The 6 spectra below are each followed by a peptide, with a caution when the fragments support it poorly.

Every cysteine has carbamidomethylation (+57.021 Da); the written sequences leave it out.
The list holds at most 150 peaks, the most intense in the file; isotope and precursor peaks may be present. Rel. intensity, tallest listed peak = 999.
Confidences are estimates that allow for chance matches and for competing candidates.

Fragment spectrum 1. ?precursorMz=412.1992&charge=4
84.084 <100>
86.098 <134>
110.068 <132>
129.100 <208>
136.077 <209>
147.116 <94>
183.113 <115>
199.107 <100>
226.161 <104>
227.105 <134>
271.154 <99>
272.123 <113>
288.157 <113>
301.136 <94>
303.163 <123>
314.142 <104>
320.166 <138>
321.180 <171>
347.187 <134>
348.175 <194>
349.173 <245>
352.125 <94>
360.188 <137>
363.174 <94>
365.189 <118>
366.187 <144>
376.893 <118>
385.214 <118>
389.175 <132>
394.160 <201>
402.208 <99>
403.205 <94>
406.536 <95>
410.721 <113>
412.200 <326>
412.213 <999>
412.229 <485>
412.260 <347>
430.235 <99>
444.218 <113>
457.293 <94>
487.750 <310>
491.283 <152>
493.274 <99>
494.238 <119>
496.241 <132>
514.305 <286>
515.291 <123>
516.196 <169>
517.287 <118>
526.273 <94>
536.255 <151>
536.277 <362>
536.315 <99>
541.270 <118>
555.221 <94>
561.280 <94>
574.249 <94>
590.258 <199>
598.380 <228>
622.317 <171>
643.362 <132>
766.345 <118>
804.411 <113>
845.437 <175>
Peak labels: -
Putative peptide: no reliable match

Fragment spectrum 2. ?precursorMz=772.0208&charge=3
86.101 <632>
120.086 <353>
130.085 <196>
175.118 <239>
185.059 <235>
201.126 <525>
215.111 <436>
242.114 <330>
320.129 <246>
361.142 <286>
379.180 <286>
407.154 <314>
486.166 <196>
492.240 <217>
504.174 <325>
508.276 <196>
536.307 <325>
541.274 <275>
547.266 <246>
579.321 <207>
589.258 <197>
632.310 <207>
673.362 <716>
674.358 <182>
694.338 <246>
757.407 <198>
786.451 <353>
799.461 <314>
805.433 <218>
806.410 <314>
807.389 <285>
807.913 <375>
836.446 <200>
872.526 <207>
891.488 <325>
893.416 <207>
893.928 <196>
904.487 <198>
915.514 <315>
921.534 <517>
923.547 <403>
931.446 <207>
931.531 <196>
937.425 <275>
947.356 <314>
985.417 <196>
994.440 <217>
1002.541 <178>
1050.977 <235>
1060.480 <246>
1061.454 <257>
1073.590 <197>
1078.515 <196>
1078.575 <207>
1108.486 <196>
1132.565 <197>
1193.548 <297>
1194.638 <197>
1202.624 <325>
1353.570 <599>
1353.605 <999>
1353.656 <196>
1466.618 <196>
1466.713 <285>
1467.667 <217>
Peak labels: -
Putative peptide: none found

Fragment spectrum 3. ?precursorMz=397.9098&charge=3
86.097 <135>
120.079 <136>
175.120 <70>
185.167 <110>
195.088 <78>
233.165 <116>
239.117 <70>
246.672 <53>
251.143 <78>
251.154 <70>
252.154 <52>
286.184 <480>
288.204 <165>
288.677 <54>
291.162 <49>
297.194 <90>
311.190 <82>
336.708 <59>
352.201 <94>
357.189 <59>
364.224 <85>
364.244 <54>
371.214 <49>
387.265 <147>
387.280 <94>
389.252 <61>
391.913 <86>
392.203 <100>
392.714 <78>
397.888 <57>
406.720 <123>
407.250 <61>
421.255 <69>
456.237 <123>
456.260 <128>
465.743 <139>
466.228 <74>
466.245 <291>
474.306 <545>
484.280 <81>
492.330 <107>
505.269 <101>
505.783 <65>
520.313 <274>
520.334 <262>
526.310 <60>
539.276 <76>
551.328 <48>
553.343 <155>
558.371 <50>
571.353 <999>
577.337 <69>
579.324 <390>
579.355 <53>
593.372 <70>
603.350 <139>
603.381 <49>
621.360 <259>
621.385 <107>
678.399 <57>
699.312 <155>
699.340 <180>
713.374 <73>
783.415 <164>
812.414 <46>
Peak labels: y1 at 175.12, y2 at 288.20, y3 at 389.25, y6^2+ at 364.22, b2 at 251.15, b3 at 352.20, precursor-18^3+ at 391.91, imm(L/I) at 86.10
Putative peptide: LHTLLPQTLR (prob. 0.60)

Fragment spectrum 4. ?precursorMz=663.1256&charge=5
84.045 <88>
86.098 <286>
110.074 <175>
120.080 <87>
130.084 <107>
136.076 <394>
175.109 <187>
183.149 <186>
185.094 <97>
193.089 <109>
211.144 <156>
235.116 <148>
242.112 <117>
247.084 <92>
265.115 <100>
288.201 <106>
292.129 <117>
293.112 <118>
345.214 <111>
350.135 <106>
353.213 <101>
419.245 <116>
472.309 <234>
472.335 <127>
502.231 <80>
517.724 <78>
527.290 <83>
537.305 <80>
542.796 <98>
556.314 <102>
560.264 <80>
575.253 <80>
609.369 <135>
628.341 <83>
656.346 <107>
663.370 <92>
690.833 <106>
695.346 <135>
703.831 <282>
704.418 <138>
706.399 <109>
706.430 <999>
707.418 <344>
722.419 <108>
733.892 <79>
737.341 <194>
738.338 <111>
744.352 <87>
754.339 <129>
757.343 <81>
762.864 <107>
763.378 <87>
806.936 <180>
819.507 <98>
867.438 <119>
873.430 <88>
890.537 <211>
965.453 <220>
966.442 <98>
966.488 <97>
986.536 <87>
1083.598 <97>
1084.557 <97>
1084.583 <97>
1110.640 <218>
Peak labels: -
Putative peptide: no confident match

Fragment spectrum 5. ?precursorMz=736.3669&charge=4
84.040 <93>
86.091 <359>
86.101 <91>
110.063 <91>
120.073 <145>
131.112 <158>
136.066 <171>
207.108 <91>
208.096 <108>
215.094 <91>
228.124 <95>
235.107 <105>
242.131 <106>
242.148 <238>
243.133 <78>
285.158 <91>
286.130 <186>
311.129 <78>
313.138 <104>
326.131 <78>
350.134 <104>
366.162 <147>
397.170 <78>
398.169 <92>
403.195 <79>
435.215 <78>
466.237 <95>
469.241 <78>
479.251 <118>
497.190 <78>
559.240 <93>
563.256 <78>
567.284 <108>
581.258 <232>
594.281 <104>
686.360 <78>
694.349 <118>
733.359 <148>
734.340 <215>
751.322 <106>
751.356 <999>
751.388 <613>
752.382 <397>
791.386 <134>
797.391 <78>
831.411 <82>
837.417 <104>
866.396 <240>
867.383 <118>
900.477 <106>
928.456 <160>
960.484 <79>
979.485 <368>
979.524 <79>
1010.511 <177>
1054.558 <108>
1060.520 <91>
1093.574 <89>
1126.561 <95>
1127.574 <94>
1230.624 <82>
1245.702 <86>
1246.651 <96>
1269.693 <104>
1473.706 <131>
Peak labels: -
Putative peptide: no reliable match

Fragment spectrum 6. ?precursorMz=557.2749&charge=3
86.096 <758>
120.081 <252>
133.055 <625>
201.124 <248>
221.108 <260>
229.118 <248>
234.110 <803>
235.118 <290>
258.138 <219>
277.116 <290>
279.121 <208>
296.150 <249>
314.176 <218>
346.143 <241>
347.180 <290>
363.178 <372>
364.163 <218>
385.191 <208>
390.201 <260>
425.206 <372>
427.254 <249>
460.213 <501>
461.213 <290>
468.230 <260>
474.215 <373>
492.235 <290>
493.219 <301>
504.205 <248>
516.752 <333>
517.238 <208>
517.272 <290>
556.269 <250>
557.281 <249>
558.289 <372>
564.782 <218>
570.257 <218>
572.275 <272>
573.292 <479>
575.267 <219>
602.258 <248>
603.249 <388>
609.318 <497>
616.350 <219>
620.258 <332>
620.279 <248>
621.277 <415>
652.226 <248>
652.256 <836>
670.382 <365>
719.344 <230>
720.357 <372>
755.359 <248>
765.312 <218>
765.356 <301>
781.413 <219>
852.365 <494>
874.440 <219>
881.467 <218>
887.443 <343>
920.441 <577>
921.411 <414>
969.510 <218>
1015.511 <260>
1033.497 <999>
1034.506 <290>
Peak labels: -
Putative peptide: unidentified

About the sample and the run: The sample was prepared from Homo sapiens. One-shot shotgun proteome profiling of a human induced pluripotent stem cell line without prefractionation, using a long monolithic silica C18 capillary column and a long gradient. Measurements were made in triplicate to build a customised protein database. Cleavage enzyme: trypsin. The data come from TripleTOF 5600.